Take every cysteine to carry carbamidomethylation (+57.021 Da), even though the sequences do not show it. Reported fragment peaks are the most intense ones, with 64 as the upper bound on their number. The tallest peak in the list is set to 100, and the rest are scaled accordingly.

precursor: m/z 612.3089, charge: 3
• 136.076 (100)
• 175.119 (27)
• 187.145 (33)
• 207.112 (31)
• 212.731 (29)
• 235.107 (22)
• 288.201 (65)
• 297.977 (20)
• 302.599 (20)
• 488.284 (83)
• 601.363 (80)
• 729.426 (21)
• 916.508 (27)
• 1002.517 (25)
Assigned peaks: 175.119 [y1 +R]; 288.201 [y2 +L]; 488.284 [y4 +AE]; 601.363 [y5 +L]; 729.426 [y6 +Q]; 1002.517 [y9 +SDA]; 235.107 [b2 +YA]; 207.112 [a2]; 136.076 [immonium Y]
Best candidate: YAKEHGFSDAQLAELR [0.45]; YAKEHGFSDAQLAEIR [0.45]

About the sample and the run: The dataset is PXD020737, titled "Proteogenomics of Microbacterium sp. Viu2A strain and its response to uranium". The sample was obtained from Microbacterium sp. Sample details: strain: Viu2A. The sample was digested using trypsin. Acquisition instrument: Q Exactive HF.